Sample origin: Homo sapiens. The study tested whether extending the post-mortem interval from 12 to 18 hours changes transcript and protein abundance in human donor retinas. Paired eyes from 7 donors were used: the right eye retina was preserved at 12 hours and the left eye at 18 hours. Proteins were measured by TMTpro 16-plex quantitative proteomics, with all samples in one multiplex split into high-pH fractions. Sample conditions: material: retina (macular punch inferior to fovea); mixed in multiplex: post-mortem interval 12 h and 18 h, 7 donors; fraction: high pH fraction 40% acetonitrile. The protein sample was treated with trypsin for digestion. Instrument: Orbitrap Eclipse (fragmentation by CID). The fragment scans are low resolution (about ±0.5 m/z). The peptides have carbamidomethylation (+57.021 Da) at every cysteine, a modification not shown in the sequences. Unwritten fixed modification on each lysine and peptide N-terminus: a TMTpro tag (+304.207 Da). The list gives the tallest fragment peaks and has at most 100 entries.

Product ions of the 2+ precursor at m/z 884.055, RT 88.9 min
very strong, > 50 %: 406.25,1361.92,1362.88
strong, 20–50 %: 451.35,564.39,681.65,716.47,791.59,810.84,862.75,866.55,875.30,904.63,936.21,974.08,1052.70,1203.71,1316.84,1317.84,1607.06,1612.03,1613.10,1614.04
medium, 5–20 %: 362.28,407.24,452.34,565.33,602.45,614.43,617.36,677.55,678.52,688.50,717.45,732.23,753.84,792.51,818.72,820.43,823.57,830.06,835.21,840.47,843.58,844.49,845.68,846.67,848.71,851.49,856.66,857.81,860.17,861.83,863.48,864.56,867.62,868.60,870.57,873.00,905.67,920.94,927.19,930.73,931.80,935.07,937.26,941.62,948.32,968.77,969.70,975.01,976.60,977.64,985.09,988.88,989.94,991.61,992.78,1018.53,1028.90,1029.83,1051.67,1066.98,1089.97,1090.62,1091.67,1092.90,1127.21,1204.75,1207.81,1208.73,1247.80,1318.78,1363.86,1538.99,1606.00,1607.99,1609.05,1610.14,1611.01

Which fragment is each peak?
  451.35 y1 +K
  564.39 y2 +L
  677.55 y3 +L
  791.59 y4 +N
  904.63 y5 +L
  1051.67 y6 +F
  1207.81 y8 +GV
  1361.92 y10 +PG
  681.65 y10++
  406.25 b1 +T
  617.36 b4 +PGG
  716.47 b5 +V
  863.48 b6 +F
  976.60 b7 +L
  1090.62 b8 +N
  1203.71 b9 +L
  1316.84 b10 +L
  1247.80 y9-NH3
  688.50 a5
  875.30 parent-H2O++
  407.24 b1 13C
  452.34 y1 13C
  565.33 y2 13C
  678.52 y3 13C
  717.45 b5 13C
  792.51 y4 13C
  905.67 y5 13C
  977.64 b7 13C
  1091.67 b8 13C
  1204.75 b9 13C
  1362.88 y10 13C

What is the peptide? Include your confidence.
1) TPGGVFLNLLK, probability 0.99

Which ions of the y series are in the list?
y1, y2, y3, y4, y5, y6, y8 and y10.